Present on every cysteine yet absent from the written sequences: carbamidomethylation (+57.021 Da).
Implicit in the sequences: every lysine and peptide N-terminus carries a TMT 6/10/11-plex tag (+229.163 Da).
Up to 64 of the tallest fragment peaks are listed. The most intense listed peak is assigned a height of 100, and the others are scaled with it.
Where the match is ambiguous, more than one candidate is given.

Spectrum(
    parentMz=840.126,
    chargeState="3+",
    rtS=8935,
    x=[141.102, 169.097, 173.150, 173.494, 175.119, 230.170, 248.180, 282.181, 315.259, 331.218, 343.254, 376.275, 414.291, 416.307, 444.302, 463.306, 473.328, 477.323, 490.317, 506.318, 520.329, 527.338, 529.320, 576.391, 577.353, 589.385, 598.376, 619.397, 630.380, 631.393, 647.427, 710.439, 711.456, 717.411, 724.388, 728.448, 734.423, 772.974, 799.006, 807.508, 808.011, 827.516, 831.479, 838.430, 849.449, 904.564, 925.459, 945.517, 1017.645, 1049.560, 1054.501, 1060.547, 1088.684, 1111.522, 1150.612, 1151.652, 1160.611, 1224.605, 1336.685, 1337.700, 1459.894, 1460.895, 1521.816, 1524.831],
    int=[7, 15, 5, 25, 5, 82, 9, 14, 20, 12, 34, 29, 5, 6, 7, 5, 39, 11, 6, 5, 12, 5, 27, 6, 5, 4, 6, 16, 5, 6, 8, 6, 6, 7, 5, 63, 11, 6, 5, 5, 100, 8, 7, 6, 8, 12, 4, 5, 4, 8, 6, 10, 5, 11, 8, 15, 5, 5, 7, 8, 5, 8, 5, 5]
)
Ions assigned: 230.17 [intact tag]; 728.45 [y5+]; 473.33 [y2+]; 343.25 [b1+]; 376.28 [y1+]; 315.26 [a1+]; 282.18 [int. PAL]; 1111.52 [b8+]; 827.52 [y6+]; 631.39 [y4+]; 1054.50 [b7+]; 710.44 [y5-H2O+]; 838.43 [b5+]; 577.35 [b3+]; 506.32 [b2+]; 724.39 [b4+]; 1160.61 [b9-CH4SO+]; 1224.61 [b9+]; 925.46 [b6+]
Match: IYAM[Oxidation]NSEGIGEPALVPGTPK
Assignment confidence: 99%
Stretches of unproven order: G10-L14, G17-T18
Apparently also in the isolation window: IWTSIDDVGSK/2 at m/z 839.97, with 463.31 [y2+]; 520.33 [y3+]; 619.40 [y4+]; 630.38 [b3+]; 717.41 [b4+]; 734.42 [y5+]; 849.45 [y6+]; 945.52 [b6+]; 1049.56 [y8+]; 1060.55 [b7+]; 1150.61 [y9+]; 1336.69 [y10+]

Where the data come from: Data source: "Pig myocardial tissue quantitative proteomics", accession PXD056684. The sample material stems from Sus scrofa domesticus. Experimental condition: strain: Large White; material: myocardial tissue. The protease here was trypsin. How were the spectra acquired? On Orbitrap Fusion, using HCD.